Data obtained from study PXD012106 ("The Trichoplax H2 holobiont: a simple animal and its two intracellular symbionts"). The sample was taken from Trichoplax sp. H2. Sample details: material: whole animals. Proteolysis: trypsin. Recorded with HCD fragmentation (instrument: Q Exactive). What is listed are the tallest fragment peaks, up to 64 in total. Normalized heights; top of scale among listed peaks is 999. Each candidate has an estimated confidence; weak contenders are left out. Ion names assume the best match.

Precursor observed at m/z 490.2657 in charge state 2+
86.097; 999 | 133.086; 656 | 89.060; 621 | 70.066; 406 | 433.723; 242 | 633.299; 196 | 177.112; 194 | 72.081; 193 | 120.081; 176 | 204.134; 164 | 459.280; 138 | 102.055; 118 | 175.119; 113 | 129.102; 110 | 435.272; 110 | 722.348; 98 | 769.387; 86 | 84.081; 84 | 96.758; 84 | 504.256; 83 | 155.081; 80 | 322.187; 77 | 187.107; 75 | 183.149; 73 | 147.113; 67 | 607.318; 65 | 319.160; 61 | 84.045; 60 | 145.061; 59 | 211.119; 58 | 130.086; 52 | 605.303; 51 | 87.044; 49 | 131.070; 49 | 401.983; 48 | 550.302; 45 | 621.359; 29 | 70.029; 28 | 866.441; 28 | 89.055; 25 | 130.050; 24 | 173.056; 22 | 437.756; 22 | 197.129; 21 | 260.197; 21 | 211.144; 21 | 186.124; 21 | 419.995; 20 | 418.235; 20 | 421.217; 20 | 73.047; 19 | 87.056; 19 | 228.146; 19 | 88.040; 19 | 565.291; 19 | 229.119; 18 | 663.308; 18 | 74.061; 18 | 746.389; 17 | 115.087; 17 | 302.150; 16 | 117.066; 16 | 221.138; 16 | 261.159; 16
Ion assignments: 86.10: immonium L/I | 70.07: immonium P | 433.72: y8++ | 72.08: immonium V | 120.08: immonium F | 204.13: y2+ | 129.10: y1-H2O+ | 769.39: y7+ | 84.08: immonium K-NH3 | 155.08: int(PG) | 187.11: y2-NH3+ | 183.15: a2+ | 147.11: y1+ | 319.16: y3+ | 145.06: int(DG-CO) | 130.09: y1-NH3+ | 866.44: y8+ | 173.06: int(DG) | 211.14: b2+ | 186.12: y2-H2O+ | 88.04: immonium D | 565.29: y5+ | 663.31: int(PGFFVD) | 302.15: int(PGF)
Match: LPGFFVDGK (0.99)
Mods: none | Calculated monoisotopic mass: 978.5175 Da | Precursor error: -0.6 ppm | Share of listed intensity explained: 48% | Observed mass: 978.517 Da